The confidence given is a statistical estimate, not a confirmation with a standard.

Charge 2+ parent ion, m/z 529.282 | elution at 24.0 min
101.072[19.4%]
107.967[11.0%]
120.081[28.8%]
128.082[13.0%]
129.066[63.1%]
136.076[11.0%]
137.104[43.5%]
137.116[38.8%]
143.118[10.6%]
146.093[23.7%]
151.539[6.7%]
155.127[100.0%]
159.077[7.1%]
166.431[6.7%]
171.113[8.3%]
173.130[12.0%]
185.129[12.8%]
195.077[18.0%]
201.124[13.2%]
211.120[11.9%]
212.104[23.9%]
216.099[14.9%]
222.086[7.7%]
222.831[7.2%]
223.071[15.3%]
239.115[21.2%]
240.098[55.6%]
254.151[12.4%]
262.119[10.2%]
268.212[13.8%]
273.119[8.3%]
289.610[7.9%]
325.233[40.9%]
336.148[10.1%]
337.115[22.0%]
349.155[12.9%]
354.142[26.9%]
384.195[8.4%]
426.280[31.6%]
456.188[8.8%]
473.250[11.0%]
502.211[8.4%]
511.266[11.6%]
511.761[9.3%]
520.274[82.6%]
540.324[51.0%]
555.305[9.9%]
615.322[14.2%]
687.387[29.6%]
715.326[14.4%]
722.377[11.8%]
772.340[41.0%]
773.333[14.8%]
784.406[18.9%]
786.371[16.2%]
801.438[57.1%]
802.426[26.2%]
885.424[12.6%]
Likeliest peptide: QQNFNTGIK(+8)
Confidence: near certain, 99%
Could also be: none close
Modifications: a heavy SILAC label on K9
Chemical formula: C39[13C]6H72N12[15N]2O15
Monoisotopic mass: 1056.5444 Da
Matched intensity: 58%
Backbone bonds with an ion: 7 of 8
Source protein: Spectrin alpha chain, non-erythrocytic 1 (SPTAN1, Q13813)
Position in protein: 1660-1668
Protein's organism: Homo sapiens
Observed mass: 1056.549 Da
Stretches of unproven order: none
Marked peaks:
y1	155.127
parent-H2O^2	520.274
y7	801.438
b2-NH3	240.098
y5	540.324
b7-H2O	772.340
y3	325.233
y1-H2O	137.116
y4	426.280
y6	687.387
Imm-F	120.081
b3-NH3	354.142
b2-H2O	239.115
a1	101.072
y7-NH3	784.406
int NT	216.099
y2	268.212
b8-H2O	885.424
int GI-CO	143.118
int NF	262.119
int NTG	273.119
int GI	171.113
int TG	159.077

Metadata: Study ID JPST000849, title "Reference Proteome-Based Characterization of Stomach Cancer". The sample was obtained from Homo sapiens. The sample: strain: MKN-74; material: cells; health: stomach cancer; fraction: fraction 7. Digest: trypsin. Acquisition details: instrument Q Exactive, fragmentation HCD.